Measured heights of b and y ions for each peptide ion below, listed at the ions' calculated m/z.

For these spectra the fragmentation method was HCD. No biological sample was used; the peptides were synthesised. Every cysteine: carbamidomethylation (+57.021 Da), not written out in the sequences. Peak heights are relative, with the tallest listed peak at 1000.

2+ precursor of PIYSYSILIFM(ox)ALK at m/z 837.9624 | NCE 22
147.113|135 y1
211.144|670 b2
260.197|114 y2
374.207|316 b3
461.239|194 b4
478.269|119 y4
624.303|135 b5
625.338|428 y5
711.335|119 b6
738.422|321 y6
824.419|52 b7
851.506|507 y7
937.503|146 b8
964.590|262 y8
1050.587|127 b9
1051.622|603 y9
1197.655|44 b10
1214.685|335 y10
1301.717|462 y11
1464.781|1000 y12
1528.812|56 b13

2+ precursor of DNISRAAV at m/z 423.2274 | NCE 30
118.086|210 y1
189.123|63 y2
230.077|708 b2
293.651|16 b5^2
308.692|17 y6^2
329.169|24 b6^2
343.161|28 b3
364.688|16 b7^2
365.714|6 y7^2
416.262|138 y4
503.294|1000 y5
586.294|47 b5
616.378|590 y6
657.331|57 b6
728.369|110 b7
730.421|47 y7

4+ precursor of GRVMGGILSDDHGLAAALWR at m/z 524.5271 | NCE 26
175.119|21 y1
237.645|20 y3^2
273.163|14 y4^2
279.644|17 b6^2
308.682|14 y5^2
313.198|4 b3
336.187|39 b7^2
361.198|96 y2
392.729|29 b8^2
436.245|6 b9^2
444.239|14 b4
474.282|115 y3
475.581|133 y13^3
497.783|52 y9^2
501.260|25 b5
545.319|122 y4
555.296|57 y10^2
558.282|430 b6
612.810|125 y11^2
616.357|69 y5
648.312|37 b13^2
656.326|1000 y12^2
671.366|608 b7
687.394|76 y6
704.854|71 b14^2
712.868|779 y13^2
740.372|126 b15^2
775.891|89 b16^2
784.450|30 b8
800.478|18 y7
811.409|58 b17^2
826.431|17 y16^2
857.499|70 y8
994.558|8 y9

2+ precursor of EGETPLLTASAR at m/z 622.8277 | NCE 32
175.119|36 y1
187.071|83 b2
246.156|15 y2
316.114|101 b3
333.188|44 y3
366.224|2 y7^2
404.225|111 y4
414.751|213 y8^2
417.162|39 b4
465.274|56 y9^2
505.273|363 y5
514.214|5 b5
618.357|354 y6
627.298|7 b6
731.441|138 y7
740.383|6 b7
828.494|1000 y8
841.430|3 b8
929.541|116 y9
1058.584|15 y10
1115.605|11 y11

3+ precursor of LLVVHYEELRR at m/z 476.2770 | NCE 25
175.119|26 y1
222.656|21 y3^2
227.175|174 b2
287.177|15 y4^2
326.244|34 b3
351.698|4 y5^2
425.312|3 b4
433.230|31 y6^2
444.304|3 y3
501.759|170 y7^2
551.294|337 y8^2
562.371|3 b5
573.347|3 y4
600.828|1000 y9^2
657.370|237 y10^2
702.389|4 y5
725.434|2 b6
983.520|6 b8

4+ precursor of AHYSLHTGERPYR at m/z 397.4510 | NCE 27
175.119|58 y1
209.103|407 b2
218.121|19 y3^2
296.172|52 y4^2
338.182|31 y2
339.174|198 y8^3
355.174|47 b6^2
360.693|14 y5^2
372.167|68 b3
376.868|58 y9^3
389.204|253 y6^2
405.698|7 b7^2
405.879|123 y10^3
435.235|123 y3
439.728|1000 y7^2
459.199|83 b4
460.234|321 y11^3
471.562|6 b12^3
498.730|8 b9^2
505.920|160 y12^3
508.257|375 y8^2
564.799|224 y9^2
572.283|50 b5
608.315|453 y10^2
625.307|5 b11^2
689.847|69 y11^2
878.448|6 y7

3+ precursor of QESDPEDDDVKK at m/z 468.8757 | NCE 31
147.113|223 y1
275.208|149 y2
360.182|54 y6^2
374.276|171 y3
460.167|160 b4
473.230|1000 y8^2
489.303|63 y4
530.743|51 y9^2
604.330|139 y5
719.357|380 y6
848.400|160 y7
945.452|161 y8

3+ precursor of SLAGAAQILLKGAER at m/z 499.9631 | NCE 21
175.119|3 y1
201.123|179 b2
272.160|44 b3
280.661|1 y5^2
329.182|6 b4
337.203|5 y6^2
393.745|1 y7^2
400.219|7 b5
432.220|11 y4
450.287|3 y8^2
514.317|11 y9^2
549.835|61 y10^2
560.315|4 y5
585.354|39 y11^2
613.864|287 y12^2
649.383|1000 y13^2
673.399|5 y6
705.925|3 y14^2
786.483|4 y7
899.567|3 y8

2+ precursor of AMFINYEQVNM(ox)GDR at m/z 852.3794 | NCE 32
175.119|340 y1
203.085|949 b2
290.146|52 y2
347.167|216 y3
350.153|1000 b3
463.237|73 b4
494.203|102 y4
577.280|35 b5
608.246|502 y5
707.314|304 y6
740.344|91 b6
835.373|450 y7
964.415|630 y8
1127.479|502 y9
1241.521|821 y10
1354.606|176 y11
1501.674|57 y12

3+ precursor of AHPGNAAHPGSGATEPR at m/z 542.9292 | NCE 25
175.119|1 y1
209.103|353 b2
272.172|62 y2
274.632|1 b6^2
306.156|2 b3
363.178|1 b4
378.680|20 b8^2
401.214|1 y3
427.207|6 b9^2
436.217|74 y9^2
455.718|2 b10^2
499.234|2 b11^2
502.262|2 y4
504.746|6 y10^2
527.744|1 b12^2
540.265|1 y11^2
548.258|53 b6
563.263|2 b13^2
573.299|2 y5
575.784|3 y12^2
613.787|2 b14^2
619.295|11 b7
630.321|6 y6
632.805|8 y13^2
661.316|19 y14^2
678.308|32 b15^2
709.842|1000 y15^2
717.353|6 y7
756.354|27 b8
774.374|10 y8
871.427|71 y9
1008.486|12 y10
1079.523|4 y11

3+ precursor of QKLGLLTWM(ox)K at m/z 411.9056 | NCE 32
147.113|172 y1
240.617|13 y3^2
257.161|41 b2
270.679|14 b5^2
291.141|87 y4^2
294.148|1000 y2
347.683|13 y5^2
370.245|45 b3
377.745|16 b7^2
427.266|70 b4
480.228|558 y3
540.350|143 b5
553.326|22 y9^2
581.275|800 y4
653.434|15 b6
694.359|121 y5
754.482|24 b7
807.443|9 y6
864.465|32 y7